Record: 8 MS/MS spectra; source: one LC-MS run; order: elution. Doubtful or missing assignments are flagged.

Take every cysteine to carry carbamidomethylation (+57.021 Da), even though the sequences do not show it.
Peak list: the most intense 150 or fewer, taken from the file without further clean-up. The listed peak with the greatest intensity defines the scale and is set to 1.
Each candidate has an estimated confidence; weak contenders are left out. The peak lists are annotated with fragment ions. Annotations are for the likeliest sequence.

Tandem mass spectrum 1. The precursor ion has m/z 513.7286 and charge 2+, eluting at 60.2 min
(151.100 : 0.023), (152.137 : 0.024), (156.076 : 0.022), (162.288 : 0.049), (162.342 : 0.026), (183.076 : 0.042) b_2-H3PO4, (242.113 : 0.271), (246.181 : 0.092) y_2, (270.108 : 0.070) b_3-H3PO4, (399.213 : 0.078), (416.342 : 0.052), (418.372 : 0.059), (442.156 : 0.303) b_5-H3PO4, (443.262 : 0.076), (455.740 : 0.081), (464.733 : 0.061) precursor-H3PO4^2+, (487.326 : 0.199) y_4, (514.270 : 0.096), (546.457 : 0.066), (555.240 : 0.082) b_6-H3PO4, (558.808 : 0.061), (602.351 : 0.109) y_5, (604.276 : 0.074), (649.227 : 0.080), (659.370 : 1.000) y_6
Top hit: (+42.01)-AS(+79.97)SGDIQVK
Estimated confidence: 80%
Also possible: (+42.01)-ASS(+79.97)GDIQVK (20%)
The fragments leave the site open.

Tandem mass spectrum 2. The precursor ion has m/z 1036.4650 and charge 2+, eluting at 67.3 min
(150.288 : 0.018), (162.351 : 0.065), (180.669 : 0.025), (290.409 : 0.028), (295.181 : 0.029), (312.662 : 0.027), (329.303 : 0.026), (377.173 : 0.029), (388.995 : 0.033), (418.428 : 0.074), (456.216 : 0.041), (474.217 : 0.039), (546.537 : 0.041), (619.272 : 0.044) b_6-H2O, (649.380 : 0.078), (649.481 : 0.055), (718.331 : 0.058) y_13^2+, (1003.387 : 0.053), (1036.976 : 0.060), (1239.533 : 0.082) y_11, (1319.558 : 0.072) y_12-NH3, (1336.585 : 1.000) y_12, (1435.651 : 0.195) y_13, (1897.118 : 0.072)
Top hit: YDGSTIVPAGHGSDYEEFK
Estimated confidence: 60%
Also possible: another sequence or form (40%)

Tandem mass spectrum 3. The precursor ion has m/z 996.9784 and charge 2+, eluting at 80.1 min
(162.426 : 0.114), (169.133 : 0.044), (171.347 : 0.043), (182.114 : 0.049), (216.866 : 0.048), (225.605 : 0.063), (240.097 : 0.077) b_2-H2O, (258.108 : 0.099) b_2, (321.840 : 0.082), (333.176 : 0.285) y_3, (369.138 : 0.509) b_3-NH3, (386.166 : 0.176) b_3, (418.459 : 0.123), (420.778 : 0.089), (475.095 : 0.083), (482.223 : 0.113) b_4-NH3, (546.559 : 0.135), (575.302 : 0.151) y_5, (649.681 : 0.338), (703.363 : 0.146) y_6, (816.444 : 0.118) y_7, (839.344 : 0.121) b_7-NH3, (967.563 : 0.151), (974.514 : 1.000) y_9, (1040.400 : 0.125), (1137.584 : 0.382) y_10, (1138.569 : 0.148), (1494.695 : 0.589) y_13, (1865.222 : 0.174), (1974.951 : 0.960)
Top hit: QEQIDNQYGTLQELGEK
Estimated confidence: 99%
Also possible: none in contention
Molecular formula: C84H133N23O33
Theoretical neutral mass: 1991.9436 Da
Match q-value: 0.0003

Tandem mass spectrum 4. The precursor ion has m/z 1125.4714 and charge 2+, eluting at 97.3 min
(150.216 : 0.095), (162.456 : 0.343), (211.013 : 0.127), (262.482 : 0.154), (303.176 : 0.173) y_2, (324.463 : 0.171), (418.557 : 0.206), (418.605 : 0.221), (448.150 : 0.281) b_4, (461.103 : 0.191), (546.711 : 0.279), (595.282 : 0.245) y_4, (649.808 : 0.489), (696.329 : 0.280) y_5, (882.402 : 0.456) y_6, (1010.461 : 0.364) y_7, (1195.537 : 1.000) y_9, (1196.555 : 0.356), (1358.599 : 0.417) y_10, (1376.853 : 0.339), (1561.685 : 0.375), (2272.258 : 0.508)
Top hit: SMNDLEDSYGQQWTYEQR
Estimated confidence: 90%
Also possible: none in contention
Molecular formula: C95H136N26O36S
Theoretical neutral mass: 2248.9331 Da
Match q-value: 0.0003

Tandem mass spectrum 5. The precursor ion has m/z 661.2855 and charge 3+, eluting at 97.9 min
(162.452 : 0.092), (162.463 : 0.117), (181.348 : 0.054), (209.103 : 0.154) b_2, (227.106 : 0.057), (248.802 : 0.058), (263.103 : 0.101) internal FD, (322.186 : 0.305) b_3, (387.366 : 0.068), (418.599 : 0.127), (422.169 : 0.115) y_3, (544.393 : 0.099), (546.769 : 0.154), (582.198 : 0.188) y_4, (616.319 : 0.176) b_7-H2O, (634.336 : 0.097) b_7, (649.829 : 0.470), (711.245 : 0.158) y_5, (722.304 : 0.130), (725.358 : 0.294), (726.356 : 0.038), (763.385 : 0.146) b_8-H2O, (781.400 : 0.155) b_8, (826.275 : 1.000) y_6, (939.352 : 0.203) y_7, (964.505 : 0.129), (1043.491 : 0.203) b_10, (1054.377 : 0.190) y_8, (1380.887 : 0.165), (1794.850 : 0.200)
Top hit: AHIPGASFFDIDECCDK
Estimated confidence: 99%
Also possible: none in contention
Molecular formula: C85H124N22O29S2
Theoretical neutral mass: 1980.8346 Da
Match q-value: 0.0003

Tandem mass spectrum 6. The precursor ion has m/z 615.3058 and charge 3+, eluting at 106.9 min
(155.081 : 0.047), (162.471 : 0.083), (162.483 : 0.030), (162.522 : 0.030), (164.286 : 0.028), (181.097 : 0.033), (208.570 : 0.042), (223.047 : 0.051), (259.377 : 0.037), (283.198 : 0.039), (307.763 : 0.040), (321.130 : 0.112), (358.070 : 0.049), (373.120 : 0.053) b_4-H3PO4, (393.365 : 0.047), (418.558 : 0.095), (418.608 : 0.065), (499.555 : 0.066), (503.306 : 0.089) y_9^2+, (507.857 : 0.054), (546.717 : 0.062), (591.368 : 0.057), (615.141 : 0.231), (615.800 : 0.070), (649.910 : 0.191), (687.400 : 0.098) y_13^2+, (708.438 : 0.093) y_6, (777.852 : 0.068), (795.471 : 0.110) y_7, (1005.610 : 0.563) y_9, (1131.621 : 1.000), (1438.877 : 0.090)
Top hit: S(+79.97)MGDPGITPLSPTHILK
Estimated confidence: 85%
Also possible: another sequence or form (15%)
Molecular formula: C78H131N20O27PS
Theoretical neutral mass: 1842.8951 Da
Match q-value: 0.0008

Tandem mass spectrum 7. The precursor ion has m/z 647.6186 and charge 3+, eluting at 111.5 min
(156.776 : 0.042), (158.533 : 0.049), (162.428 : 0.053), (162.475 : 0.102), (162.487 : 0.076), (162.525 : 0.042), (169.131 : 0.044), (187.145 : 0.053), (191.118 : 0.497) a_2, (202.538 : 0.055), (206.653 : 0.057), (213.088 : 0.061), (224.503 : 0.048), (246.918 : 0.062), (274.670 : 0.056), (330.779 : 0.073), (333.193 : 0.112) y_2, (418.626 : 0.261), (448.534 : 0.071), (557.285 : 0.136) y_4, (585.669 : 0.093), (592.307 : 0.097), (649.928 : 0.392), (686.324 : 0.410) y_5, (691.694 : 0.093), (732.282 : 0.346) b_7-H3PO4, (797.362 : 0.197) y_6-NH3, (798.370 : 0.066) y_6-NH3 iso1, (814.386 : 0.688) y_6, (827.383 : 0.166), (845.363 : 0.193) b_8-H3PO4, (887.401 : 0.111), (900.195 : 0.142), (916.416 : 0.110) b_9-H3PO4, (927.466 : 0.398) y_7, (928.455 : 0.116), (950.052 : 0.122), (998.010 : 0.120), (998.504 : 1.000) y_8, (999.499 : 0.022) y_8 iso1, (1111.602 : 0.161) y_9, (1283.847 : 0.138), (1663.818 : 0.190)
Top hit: AFS(+79.97)EDEALALQESHWK
Estimated confidence: 90%
Also possible: none in contention
Molecular formula: C83H122N21O31P
Theoretical neutral mass: 1939.8353 Da
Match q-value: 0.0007

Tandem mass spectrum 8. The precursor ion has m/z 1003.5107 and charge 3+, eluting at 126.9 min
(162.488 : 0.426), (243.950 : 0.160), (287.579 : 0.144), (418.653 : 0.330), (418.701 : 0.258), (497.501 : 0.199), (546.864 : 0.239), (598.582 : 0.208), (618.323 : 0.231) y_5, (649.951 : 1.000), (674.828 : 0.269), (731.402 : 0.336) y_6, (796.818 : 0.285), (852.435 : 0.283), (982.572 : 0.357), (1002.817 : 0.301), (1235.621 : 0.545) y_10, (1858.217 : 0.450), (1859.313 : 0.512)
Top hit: (-17.03)-QKHPDKEMEQLIELANYQVLSQQQK
Estimated confidence: 60%
Also possible: another sequence or form (40%)

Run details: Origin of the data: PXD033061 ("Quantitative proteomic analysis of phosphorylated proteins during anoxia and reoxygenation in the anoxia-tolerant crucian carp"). The sample was taken from Carassius carassius. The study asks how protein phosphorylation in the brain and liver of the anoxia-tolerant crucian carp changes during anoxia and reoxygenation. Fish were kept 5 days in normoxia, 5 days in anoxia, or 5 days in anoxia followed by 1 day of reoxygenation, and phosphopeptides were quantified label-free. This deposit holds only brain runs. Experimental condition: material: brain; extract: phosphopeptides (TiO2 enrichment). Enzyme used for proteolysis: trypsin. The instrument was Q Exactive.